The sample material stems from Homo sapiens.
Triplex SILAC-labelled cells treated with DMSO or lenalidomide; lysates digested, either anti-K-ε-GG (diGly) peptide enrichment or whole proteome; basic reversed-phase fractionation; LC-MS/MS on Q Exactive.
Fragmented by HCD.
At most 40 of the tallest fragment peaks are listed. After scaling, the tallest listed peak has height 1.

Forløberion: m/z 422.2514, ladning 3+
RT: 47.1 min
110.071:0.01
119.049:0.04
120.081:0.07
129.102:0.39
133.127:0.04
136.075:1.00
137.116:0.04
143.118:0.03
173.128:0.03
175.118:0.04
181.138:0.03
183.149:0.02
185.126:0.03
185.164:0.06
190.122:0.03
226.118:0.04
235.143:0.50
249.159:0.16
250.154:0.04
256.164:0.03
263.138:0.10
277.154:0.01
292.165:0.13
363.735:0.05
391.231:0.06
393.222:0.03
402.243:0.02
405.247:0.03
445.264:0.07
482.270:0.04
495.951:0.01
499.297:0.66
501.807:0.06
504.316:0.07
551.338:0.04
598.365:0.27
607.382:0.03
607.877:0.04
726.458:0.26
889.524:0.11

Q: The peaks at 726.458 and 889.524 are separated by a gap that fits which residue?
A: The match is tyrosine (Y): gap 163.066, residue mass 163.063.

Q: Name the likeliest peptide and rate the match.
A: YVIYKVPQVR
Estimated confidence: 0.99

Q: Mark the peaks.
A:
175.12: y_1
402.24: y_3
499.30: y_4
250.15: y_4(2+)
598.37: y_5
726.46: y_6
363.74: y_6(2+)
889.52: y_7
445.26: y_7(2+)
501.81: y_8(2+)
551.34: y_9(2+)
263.14: b_2
482.27: y_4-NH3
235.14: a_2
226.12: int PQ
249.16: int IY-CO
277.15: int IY
292.17: int YK
391.23: int YKV
405.25: int IYK
504.32: int VIYK
136.08: Imm-Y

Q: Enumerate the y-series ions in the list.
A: y1, y3, y4, y5, y6, y7, y8 and y9.

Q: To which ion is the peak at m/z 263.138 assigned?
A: At m/z 263.138: b_2, corresponding to the first 2 residues (YV), charge 1+.

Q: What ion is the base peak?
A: At m/z 136.075 the ion is Imm-Y, which denotes the immonium ion of tyrosine.

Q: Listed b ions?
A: b2.